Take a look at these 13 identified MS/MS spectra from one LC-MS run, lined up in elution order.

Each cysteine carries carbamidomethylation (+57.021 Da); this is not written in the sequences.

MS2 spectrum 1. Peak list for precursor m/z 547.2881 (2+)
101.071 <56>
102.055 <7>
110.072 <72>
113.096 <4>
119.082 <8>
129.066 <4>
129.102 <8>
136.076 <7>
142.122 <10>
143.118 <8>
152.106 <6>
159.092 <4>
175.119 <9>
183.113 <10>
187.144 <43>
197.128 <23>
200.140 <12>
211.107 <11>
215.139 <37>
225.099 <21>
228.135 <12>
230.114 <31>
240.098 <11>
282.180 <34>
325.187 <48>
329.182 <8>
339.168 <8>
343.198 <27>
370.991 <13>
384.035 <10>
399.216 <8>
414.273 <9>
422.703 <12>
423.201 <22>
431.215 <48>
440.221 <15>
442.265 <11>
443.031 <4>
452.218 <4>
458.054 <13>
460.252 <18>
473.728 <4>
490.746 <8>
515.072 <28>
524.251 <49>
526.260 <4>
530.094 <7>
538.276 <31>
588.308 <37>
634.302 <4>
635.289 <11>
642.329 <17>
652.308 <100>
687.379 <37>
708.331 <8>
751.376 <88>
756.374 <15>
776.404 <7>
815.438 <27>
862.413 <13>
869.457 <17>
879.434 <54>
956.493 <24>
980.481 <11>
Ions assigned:
| m/z | ion |
|---|---|
| 175.12 | y1 +R |
| 423.20 | y3 +TM[+15.9949] |
| 524.25 | y4 +T |
| 652.31 | y5 +Q |
| 751.38 | y6 +V |
| 879.43 | y7 +Q |
| 440.22 | y7^2 |
| 980.48 | y8 +T |
| 490.75 | y8^2 |
| 215.14 | b2 +LT |
| 343.20 | b3 +Q |
| 442.27 | b4 +V |
| 460.25 | y4-64 |
| 588.31 | y5-64 |
| 634.30 | y5-18 |
| 687.38 | y6-64 |
| 815.44 | y7-64 |
| 862.41 | y7-17 |
| 431.22 | y7-18^2 |
| 197.13 | b2-18 |
| 325.19 | b3-18 |
| 187.14 | a2 |
| 414.27 | a4 |
| 538.28 | precursor-18^2 |
| 200.14 | int QV-28 |
| 228.14 | int QV |
| 230.11 | int TQ |
| 329.18 | int TQV |
| 101.07 | immonium Q |
Ranked matches:
1) LTQVQTTM[+15.9949]R (0.99)

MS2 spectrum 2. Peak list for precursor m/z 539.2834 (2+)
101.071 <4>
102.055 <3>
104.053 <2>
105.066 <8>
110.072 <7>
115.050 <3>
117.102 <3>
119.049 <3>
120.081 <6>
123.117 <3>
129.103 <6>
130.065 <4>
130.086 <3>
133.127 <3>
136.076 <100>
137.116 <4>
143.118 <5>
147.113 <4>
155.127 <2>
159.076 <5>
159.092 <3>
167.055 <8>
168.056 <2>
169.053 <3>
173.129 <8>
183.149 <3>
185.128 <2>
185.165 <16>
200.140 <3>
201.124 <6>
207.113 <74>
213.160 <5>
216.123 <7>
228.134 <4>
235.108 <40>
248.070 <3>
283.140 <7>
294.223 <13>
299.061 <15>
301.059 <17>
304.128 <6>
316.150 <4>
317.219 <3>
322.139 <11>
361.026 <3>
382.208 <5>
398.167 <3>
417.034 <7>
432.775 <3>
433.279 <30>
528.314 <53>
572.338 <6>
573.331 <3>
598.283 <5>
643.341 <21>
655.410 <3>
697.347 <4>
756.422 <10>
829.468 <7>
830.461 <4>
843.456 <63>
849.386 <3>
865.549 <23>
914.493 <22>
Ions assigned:
| m/z | ion |
|---|---|
| 147.11 | y1 +K |
| 317.22 | y3 +AV |
| 528.31 | y5 +PN |
| 643.34 | y6 +D |
| 756.42 | y7 +L |
| 843.46 | y8 +S |
| 914.49 | y9 +A |
| 235.11 | b2 +YA |
| 322.14 | b3 +S |
| 129.10 | y1-18 |
| 130.09 | y1-17 |
| 304.13 | b3-18 |
| 207.11 | a2 |
| 159.08 | int AS |
| 173.13 | int SL-28 |
| 201.12 | int SL |
| 283.14 | int PNA |
| 316.15 | int SLD |
| 382.21 | int PNAV |
| 398.17 | int DPNA |
| 136.08 | immonium Y |
Ranked matches:
1) YASLDPNAVK (0.99)

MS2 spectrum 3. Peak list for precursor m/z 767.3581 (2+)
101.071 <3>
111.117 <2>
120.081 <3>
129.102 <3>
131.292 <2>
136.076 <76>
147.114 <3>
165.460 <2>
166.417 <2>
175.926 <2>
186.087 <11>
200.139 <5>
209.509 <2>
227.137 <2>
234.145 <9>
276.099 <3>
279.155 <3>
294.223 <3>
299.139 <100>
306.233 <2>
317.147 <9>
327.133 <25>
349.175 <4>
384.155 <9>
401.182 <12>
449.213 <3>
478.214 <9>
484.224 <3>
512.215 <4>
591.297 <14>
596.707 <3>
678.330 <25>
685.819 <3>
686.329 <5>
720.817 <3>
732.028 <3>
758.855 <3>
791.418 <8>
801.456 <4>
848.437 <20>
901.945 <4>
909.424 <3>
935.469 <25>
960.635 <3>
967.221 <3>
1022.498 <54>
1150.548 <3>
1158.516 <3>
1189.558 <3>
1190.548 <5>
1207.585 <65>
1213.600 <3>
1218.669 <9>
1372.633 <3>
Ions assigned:
| m/z | ion |
|---|---|
| 147.11 | y1 +K |
| 234.15 | y2 +S |
| 349.18 | y3 +D |
| 478.21 | y4 +E |
| 591.30 | y5 +L |
| 678.33 | y6 +S |
| 791.42 | y7 +L |
| 848.44 | y8 +G |
| 935.47 | y9 +S |
| 1022.50 | y10 +S |
| 1150.55 | y11 +Q |
| 1207.59 | y12 +G |
| 685.82 | y13^2 +Y |
| 327.13 | b2 +YY |
| 384.16 | b3 +G |
| 512.22 | b4 +Q |
| 129.10 | y1-18 |
| 1189.56 | y12-18 |
| 1190.55 | y12-17 |
| 299.14 | a2 |
| 186.09 | int GQ |
| 101.07 | immonium Q |
| 136.08 | immonium Y |
Ranked matches:
1) YYGQSSGLSLEDSK (0.99)

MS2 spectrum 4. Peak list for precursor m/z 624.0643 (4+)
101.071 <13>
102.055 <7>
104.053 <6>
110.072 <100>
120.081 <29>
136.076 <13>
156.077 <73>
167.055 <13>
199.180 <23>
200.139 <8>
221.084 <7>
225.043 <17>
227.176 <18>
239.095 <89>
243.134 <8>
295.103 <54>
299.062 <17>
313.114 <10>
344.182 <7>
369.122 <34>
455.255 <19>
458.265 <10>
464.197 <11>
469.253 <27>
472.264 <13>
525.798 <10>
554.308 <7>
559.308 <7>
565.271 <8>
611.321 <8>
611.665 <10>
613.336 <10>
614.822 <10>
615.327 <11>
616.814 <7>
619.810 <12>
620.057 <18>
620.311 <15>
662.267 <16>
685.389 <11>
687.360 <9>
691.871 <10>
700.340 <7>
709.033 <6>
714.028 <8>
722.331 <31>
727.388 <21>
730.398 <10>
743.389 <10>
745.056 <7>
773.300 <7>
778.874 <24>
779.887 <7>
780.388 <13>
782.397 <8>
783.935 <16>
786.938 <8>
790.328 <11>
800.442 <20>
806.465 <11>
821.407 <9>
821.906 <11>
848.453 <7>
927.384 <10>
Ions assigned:
| m/z | ion |
|---|---|
| 156.08 | y1 +H |
| 662.27 | y5 |
| 790.33 | y6 +Q |
| 927.38 | y7 +H |
| 464.20 | y7^2 |
| 722.33 | y12^2 |
| 778.87 | y13^2 +I |
| 565.27 | y14^3 +H |
| 687.36 | b6 |
| 344.18 | b6^2 |
| 800.44 | b7 +L |
| 469.25 | b8^2 +H |
| 525.80 | b9^2 +I |
| 554.31 | b10^2 +G |
| 691.87 | b12^2 +FQ |
| 727.39 | b13^2 +A |
| 783.94 | b14^2 +L |
| 611.32 | b16^3 +HQ |
| 773.30 | y6-17 |
| 619.81 | precursor-17^4 |
| 101.07 | immonium Q |
| 110.07 | immonium H |
| 120.08 | immonium F |
| 620.06 | precursor-17^4 13C |
| 620.31 | precursor-17^4 13C2 |
Ranked matches:
1) FSRPAQLHIGFQALHQFCAQH (0.99)

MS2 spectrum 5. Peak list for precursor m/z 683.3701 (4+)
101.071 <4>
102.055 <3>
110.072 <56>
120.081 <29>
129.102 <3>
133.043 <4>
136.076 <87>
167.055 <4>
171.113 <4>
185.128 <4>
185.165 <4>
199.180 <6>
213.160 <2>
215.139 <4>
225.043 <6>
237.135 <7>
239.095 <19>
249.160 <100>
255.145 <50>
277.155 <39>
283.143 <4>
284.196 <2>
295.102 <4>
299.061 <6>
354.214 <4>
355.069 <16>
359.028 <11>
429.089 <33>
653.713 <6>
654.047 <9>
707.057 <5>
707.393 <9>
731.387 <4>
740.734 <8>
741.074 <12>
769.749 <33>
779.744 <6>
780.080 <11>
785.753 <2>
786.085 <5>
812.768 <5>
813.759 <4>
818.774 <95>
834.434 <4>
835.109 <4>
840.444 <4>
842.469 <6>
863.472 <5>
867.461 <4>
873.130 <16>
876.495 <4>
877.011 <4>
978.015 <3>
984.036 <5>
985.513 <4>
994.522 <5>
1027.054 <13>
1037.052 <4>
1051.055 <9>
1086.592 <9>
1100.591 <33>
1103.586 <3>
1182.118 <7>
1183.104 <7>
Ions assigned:
| m/z | ion |
|---|---|
| 255.15 | y2 +HV |
| 354.21 | y3 +V |
| 653.71 | y17^3 |
| 707.06 | y18^3 +C |
| 740.73 | y19^3 +T |
| 769.75 | y20^3 +S |
| 818.77 | y21^3 +F |
| 873.13 | y22^3 +Y |
| 277.16 | b2 +LY |
| 237.14 | y2-18 |
| 249.16 | a2 |
| 185.13 | int LA |
| 185.17 | int LV-28 |
| 213.16 | int LV |
| 215.14 | int TL |
| 101.07 | immonium Q |
| 110.07 | immonium H |
| 120.08 | immonium F |
| 133.04 | immonium C(cam) |
| 136.08 | immonium Y |
| 654.05 | y17^3 13C |
| 707.39 | y18^3 13C |
| 741.07 | y19^3 13C |
Ranked matches:
1) LYFSTCPFRQPLARPNTLTLVHV (0.90)

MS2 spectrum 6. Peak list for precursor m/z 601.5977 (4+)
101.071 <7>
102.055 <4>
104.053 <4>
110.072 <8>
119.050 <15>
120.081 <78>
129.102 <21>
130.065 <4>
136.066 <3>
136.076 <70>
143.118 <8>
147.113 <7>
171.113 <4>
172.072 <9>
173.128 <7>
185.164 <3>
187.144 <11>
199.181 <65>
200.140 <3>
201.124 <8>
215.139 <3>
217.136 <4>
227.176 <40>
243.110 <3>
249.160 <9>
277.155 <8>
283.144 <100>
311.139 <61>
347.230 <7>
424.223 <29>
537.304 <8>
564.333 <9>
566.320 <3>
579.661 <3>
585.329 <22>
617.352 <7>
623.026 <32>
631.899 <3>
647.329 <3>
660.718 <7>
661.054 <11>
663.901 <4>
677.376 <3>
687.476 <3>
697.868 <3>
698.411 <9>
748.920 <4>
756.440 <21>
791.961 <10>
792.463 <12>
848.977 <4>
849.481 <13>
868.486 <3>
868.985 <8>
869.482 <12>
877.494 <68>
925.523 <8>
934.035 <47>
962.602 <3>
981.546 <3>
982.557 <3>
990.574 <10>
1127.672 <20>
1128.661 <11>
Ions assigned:
| m/z | ion |
|---|---|
| 147.11 | y1 +K |
| 347.23 | y3 +SL |
| 687.48 | y6 +KVI |
| 1127.67 | y10 |
| 564.33 | y10^2 |
| 663.90 | y12^2 +AK |
| 756.44 | y14^2 +NA |
| 791.96 | y15^2 +A |
| 848.98 | y16^2 +N |
| 566.32 | y16^3 |
| 877.49 | y17^2 +G |
| 585.33 | y17^3 |
| 934.04 | y18^2 +I |
| 623.03 | y18^3 |
| 990.57 | y19^2 +L |
| 660.72 | y19^3 |
| 698.41 | y20^3 +L |
| 1128.66 | y21^2 +Y |
| 311.14 | b2 +FY |
| 424.22 | b3 +L |
| 537.30 | b4 +L |
| 129.10 | y1-18 |
| 868.49 | y17-18^2 |
| 868.99 | y17-17^2 |
| 925.52 | y18-17^2 |
| 283.14 | a2 |
| 143.12 | int IG-28 |
| 171.11 | int IG |
| 172.07 | int GN |
| 173.13 | int IS-28 |
| 199.18 | int LL-28 |
| 200.14 | int AK |
| 201.12 | int IS |
| 227.18 | int LL |
| 243.11 | int GNA |
| 249.16 | int YL-28 |
| 277.16 | int YL |
| 120.08 | immonium F |
| 136.08 | immonium Y |
| 661.05 | y19^3 13C |
| 792.46 | y15^2 13C |
| 869.48 | y17-17^2 13C |
Ranked matches:
1) FYLLIGNANAAKPDLDKVISLK (0.99)

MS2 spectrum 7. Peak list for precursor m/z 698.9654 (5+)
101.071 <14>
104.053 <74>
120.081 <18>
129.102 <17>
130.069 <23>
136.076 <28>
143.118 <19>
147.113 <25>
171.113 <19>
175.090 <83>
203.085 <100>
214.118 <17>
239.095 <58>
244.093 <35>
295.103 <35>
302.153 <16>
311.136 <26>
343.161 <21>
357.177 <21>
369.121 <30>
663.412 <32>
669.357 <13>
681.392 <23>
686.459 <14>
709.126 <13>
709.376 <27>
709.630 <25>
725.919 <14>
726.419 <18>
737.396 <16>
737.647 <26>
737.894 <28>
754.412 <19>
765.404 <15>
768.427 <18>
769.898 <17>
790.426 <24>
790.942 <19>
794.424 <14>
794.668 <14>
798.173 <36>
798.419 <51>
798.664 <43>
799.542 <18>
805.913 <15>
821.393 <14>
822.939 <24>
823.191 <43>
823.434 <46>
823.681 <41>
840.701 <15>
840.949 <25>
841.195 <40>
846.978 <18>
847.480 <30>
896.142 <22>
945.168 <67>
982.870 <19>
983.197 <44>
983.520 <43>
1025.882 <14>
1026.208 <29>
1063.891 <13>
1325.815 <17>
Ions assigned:
| m/z | ion |
|---|---|
| 147.11 | y1 +K |
| 725.92 | y12^2 |
| 846.98 | y14^2 +LE |
| 896.14 | y22^3 |
| 945.17 | y23^3 +F |
| 982.87 | y24^3 +I |
| 1025.88 | y25^3 +E |
| 1063.89 | y26^3 +N |
| 203.09 | b2 +MA |
| 302.15 | b3 +V |
| 129.10 | y1-18 |
| 175.09 | a2 |
| 343.16 | int VNE |
| 357.18 | int NEI |
| 101.07 | immonium Q |
| 104.05 | immonium M |
| 120.08 | immonium F |
| 136.08 | immonium Y |
| 726.42 | y12^2 13C |
| 847.48 | y14^2 13C |
| 983.20 | y24^3 13C |
Ranked matches:
1) MAVNEIFFDRYPDSILEHQIQVRPFNALK (0.90)

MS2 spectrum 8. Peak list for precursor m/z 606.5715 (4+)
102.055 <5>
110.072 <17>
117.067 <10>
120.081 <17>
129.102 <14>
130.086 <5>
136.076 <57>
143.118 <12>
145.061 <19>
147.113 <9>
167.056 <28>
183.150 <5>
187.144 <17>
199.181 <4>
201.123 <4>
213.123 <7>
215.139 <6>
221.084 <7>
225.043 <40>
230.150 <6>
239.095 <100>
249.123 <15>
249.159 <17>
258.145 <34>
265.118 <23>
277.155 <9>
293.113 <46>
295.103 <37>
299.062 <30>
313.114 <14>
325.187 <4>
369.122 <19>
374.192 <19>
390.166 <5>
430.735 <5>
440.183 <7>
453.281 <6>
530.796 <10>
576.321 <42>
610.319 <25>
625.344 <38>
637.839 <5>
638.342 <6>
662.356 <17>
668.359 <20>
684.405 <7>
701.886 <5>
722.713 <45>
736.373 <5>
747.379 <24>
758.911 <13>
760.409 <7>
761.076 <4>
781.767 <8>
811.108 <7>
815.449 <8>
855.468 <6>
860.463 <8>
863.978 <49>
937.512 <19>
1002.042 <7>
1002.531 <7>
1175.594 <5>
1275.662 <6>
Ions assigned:
| m/z | ion |
|---|---|
| 147.11 | y1 +K |
| 277.16 | y5^2 |
| 610.32 | y6 +G |
| 747.38 | y7 +H |
| 374.19 | y7^2 |
| 860.46 | y8 +L |
| 430.74 | y8^2 |
| 325.19 | y9^3 +L |
| 530.80 | y10^2 +S |
| 637.84 | y12^2 +VD |
| 701.89 | y13^2 +K |
| 758.91 | y14^2 +N |
| 815.45 | y15^2 +L |
| 863.98 | y16^2 +P |
| 576.32 | y16^3 |
| 937.51 | y17^2 +F |
| 625.34 | y17^3 |
| 1002.04 | y18^2 +E |
| 668.36 | y18^3 |
| 722.71 | y19^3 +Y |
| 760.41 | y20^3 +L |
| 145.06 | b2 +SG |
| 258.15 | b3 +L |
| 129.10 | y1-18 |
| 130.09 | y1-17 |
| 201.12 | y2-17 |
| 855.47 | y16-17^2 |
| 117.07 | a2 |
| 230.15 | a3 |
| 249.12 | int TF |
| 265.12 | int YE-28 |
| 293.11 | int YE |
| 440.18 | int YEF |
| 453.28 | int PLNK |
| 102.06 | immonium E |
| 110.07 | immonium H |
| 120.08 | immonium F |
| 136.08 | immonium Y |
| 638.34 | y12^2 13C |
Ranked matches:
1) SGLYEFPLNKVDSLLHGTFSAK (0.99)

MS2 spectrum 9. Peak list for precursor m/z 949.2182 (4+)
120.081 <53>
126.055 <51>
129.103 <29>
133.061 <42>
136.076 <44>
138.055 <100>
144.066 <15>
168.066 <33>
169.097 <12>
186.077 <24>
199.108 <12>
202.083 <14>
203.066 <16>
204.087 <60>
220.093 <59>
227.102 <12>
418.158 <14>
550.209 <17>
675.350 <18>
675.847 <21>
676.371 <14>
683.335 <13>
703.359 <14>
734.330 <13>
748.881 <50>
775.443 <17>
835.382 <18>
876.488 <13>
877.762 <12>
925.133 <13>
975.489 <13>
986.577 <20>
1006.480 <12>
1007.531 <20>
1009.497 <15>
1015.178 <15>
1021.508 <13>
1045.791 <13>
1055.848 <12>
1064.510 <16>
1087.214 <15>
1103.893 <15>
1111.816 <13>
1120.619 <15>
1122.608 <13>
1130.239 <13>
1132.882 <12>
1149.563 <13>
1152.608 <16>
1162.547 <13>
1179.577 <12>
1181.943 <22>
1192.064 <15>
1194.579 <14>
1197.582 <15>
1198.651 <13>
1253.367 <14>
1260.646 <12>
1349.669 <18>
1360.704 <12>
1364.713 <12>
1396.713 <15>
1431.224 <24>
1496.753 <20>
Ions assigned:
| m/z | ion |
|---|---|
| 133.06 | y1 +N |
| 220.09 | y2 +S |
| 550.21 | y5 +NSE |
| 734.33 | y7 +AL |
| 835.38 | y8 +T |
| 1149.56 | y22^2 |
| 676.37 | b7 |
| 775.44 | b8 +V |
| 876.49 | b9 +T |
| 1007.53 | b10 +M |
| 1120.62 | b11 +L |
| 1349.67 | b13 +DN |
| 675.35 | b13^2 |
| 1496.75 | b14 +F |
| 748.88 | b14^2 |
| 877.76 | b24^3 |
| 202.08 | y2-18 |
| 203.07 | y2-17 |
| 418.16 | y4-18 |
| 1021.51 | b19-17^2 |
| 120.08 | immonium F |
| 675.85 | b13^2 13C |
Ranked matches:
1) AALPSHVVTMLDNFPTNLHPM[+15.9949]SQLSAAVTALNSESN (0.90)

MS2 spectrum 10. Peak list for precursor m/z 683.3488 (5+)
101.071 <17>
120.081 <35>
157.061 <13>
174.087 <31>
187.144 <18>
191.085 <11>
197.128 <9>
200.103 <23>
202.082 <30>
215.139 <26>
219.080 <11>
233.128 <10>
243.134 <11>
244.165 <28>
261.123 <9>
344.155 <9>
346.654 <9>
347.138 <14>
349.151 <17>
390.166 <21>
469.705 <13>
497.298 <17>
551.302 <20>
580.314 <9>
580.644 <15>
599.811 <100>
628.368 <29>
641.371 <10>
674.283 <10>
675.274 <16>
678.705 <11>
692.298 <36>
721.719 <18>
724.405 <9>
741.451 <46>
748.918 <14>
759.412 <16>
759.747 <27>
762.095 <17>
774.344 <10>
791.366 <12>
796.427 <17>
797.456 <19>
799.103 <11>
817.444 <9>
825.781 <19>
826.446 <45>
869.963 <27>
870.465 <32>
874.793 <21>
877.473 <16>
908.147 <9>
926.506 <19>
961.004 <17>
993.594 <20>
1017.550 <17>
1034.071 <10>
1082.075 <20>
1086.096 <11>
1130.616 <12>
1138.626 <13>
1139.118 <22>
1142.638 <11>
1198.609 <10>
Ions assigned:
| m/z | ion |
|---|---|
| 244.17 | y2 +PK |
| 641.37 | y5 +HFL |
| 797.46 | y7 +GV |
| 993.59 | y9 +PV |
| 497.30 | y9^2 |
| 748.92 | y13^2 |
| 817.44 | y14^2 +H |
| 961.00 | y16^2 +WT |
| 1017.55 | y17^2 +L |
| 678.71 | y17^3 |
| 1082.08 | y18^2 +E |
| 721.72 | y18^3 |
| 1138.63 | y19^2 +I |
| 759.41 | y19^3 |
| 825.78 | y21^3 +AQ |
| 874.79 | y22^3 +M[+15.9949] |
| 202.08 | b2 +NS |
| 349.15 | b3 +F |
| 692.30 | b6 +TNQ |
| 791.37 | b7 +V |
| 674.28 | b6-18 |
| 675.27 | b6-17 |
| 774.34 | b7-17 |
| 174.09 | a2 |
| 344.16 | int TNQ |
| 347.14 | int M[+15.9949]AQ |
| 101.07 | immonium Q |
| 120.08 | immonium F |
| 759.75 | y19^3 13C |
Ranked matches:
1) NSFTNQVM[+15.9949]AQIELWTHPDKYPVGVHFLPK (0.99)

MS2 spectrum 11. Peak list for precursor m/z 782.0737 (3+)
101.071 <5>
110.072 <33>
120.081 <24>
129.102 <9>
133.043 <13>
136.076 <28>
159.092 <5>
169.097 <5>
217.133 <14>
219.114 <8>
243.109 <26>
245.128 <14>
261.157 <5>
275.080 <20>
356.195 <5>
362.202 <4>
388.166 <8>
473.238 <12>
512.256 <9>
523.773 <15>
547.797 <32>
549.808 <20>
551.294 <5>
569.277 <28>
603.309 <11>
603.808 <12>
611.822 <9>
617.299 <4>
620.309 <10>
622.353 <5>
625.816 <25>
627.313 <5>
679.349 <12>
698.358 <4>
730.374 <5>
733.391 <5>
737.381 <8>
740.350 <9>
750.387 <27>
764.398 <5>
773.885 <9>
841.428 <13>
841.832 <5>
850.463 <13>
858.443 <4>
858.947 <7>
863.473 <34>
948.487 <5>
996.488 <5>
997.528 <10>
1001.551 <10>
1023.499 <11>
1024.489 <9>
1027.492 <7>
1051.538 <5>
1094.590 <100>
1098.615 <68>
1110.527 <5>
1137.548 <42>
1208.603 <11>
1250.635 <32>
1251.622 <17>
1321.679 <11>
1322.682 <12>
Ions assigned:
| m/z | ion |
|---|---|
| 261.16 | y2 +NK |
| 362.20 | y3 +T |
| 622.35 | y5 +FL |
| 737.38 | y6 +D |
| 850.46 | y7 +L |
| 997.53 | y8 +F |
| 1094.59 | y9 +P |
| 547.80 | y9^2 |
| 551.29 | b5 |
| 679.35 | b6 +Q |
| 750.39 | b7 +A |
| 863.47 | b8 +I |
| 1023.50 | b9 +C |
| 512.26 | b9^2 |
| 1137.55 | b10 +N |
| 569.28 | b10^2 |
| 1250.64 | b11 +I |
| 625.82 | b11^2 |
| 129.10 | y1-18 |
| 169.10 | b2-18 |
| 617.30 | b11-17^2 |
| 217.13 | int PF-28 |
| 245.13 | int PF |
| 275.08 | int CN |
| 388.17 | int ICN |
| 473.24 | int PFLD |
| 620.31 | int PFLDF |
| 733.39 | int PFLDFL |
| 101.07 | immonium Q |
| 110.07 | immonium H |
| 120.08 | immonium F |
| 133.04 | immonium C(cam) |
Ranked matches:
1) VSNIHQAICNIPFLDFLTNK (0.99)

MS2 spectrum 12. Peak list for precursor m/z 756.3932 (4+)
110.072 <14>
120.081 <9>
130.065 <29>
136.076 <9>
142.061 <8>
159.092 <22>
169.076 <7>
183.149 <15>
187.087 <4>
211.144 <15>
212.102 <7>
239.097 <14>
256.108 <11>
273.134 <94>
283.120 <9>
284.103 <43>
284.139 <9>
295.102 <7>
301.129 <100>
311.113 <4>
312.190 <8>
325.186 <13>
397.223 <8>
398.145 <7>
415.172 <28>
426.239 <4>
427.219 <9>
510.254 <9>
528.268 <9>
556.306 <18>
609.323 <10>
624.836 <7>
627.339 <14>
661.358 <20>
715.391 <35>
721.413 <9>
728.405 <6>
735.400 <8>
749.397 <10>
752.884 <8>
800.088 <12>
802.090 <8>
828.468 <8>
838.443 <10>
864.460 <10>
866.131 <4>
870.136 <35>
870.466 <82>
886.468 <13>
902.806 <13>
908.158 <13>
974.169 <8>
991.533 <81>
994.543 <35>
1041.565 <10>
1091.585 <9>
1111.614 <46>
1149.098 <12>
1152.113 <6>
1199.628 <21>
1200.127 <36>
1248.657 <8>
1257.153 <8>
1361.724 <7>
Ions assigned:
| m/z | ion |
|---|---|
| 715.39 | y6 |
| 828.47 | y7 +L |
| 1111.61 | y9 +PW |
| 556.31 | y9^2 |
| 1248.66 | y10 +H |
| 624.84 | y10^2 |
| 886.47 | y14^2 |
| 991.53 | y16^2 +PI |
| 661.36 | y16^3 |
| 1091.59 | y18^2 +TV |
| 1149.10 | y19^2 +D |
| 1199.63 | y20^2 +T |
| 800.09 | y20^3 |
| 870.14 | y22^3 +PL |
| 908.16 | y23^3 +N |
| 301.13 | b2 +NW |
| 415.17 | b3 +N |
| 283.12 | b2-18 |
| 284.10 | b2-17 |
| 398.15 | b3-17 |
| 273.13 | a2 |
| 183.15 | int PL-28 |
| 211.14 | int PL |
| 212.10 | int NP |
| 284.14 | int PW |
| 312.19 | int PLT |
| 325.19 | int NPL |
| 397.22 | int PWL |
| 427.22 | int PLTD |
| 528.27 | int PLTDT |
| 627.34 | int PLTDTV |
| 110.07 | immonium H |
| 159.09 | immonium W |
| 870.47 | y22^3 13C |
| 1200.13 | y20^2 13C |
Ranked matches:
1) NWNPLTDTVPIHSWIHPWLPLMQAR (0.99)

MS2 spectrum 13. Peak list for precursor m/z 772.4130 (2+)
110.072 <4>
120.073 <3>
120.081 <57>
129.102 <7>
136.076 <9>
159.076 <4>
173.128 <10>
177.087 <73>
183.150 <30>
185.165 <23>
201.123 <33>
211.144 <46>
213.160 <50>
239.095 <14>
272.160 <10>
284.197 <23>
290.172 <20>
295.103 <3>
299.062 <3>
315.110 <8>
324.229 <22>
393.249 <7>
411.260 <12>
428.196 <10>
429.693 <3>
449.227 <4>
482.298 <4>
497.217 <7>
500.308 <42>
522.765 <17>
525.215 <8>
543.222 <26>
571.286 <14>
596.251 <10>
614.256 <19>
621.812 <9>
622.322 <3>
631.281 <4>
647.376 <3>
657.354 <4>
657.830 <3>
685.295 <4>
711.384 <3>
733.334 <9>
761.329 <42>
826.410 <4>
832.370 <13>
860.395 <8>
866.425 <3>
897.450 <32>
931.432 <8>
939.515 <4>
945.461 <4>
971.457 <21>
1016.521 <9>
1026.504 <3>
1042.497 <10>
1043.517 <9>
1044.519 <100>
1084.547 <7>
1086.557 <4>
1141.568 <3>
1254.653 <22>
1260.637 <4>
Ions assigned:
| m/z | ion |
|---|---|
| 177.09 | y2 +GT |
| 290.17 | y3 +L |
| 500.31 | y5 +PL |
| 647.38 | y6 +F |
| 897.45 | b8 |
| 1044.52 | b9 +F |
| 1141.57 | b10 +P |
| 1254.65 | b11 +L |
| 159.08 | y2-18 |
| 272.16 | y3-18 |
| 482.30 | y5-18 |
| 1026.50 | b9-18 |
| 1016.52 | a9 |
| 284.20 | int LLG |
| 324.23 | int PLL |
| 120.08 | immonium F |
Ranked matches:
1) CELPVQLGFPLLGT (0.90)

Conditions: Sample source (organism): Homo sapiens. Recorded for this sample: strain: Jurkat; extract: K-GG peptide immunoprecipitation; method: SILAC triple labelling (light/medium/heavy), basic reversed-phase fractionation; fraction: basic reversed-phase fraction 5. Note that fragmentation was by HCD.